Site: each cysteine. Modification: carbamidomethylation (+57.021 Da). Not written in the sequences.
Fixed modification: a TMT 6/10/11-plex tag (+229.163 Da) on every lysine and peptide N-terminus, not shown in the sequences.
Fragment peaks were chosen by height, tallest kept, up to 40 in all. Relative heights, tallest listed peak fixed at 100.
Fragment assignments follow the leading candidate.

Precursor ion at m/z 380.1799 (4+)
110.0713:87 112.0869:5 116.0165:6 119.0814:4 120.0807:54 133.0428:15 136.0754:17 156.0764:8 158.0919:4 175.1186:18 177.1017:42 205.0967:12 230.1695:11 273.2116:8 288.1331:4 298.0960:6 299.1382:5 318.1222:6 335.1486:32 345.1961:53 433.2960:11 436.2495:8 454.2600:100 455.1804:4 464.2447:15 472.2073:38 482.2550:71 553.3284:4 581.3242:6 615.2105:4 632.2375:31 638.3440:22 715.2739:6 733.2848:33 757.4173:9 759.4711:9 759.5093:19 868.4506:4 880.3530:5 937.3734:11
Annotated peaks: 110.0713 (imm H); 112.0869 (imm R-NH3); 120.0807 (imm F); 133.0428 (imm C(cam)); 158.0919 (y1-NH3); 175.1186 (y1); 177.1017 (internal-GF-CO); 205.0967 (internal-GF); 230.1695 (tag ion); 298.0960 (internal-CH); 318.1222 (y2-NH3); 335.1486 (y2); 345.1961 (b1); 454.2600 (a2); 455.1804 (y3-NH3); 464.2447 (b2-H2O); 472.2073 (y3); 482.2550 (b2); 553.3284 (a3); 581.3242 (b3); 615.2105 (y4-NH3); 632.2375 (y4); 638.3440 (b4); 715.2739 (y5-H2O); 733.2848 (y5); 868.4506 (b6-H2O); 880.3530 (y6); 937.3734 (y7)
Ranked matches:
* DHVGFTCHCR (confidence 99%)
Modified residues: only the fixed ones | Calculated mass: 1516.6866 Da | Error: +2.5 ppm | Matched intensity: 87% | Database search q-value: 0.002 | Order not shown by the fragments: none

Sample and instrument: Material from Nematostella vectensis was analysed. Recorded for this sample: material: decellularized mesoglea (extracellular matrix). Proteolytic enzyme: trypsin. The instrument used was Q Exactive.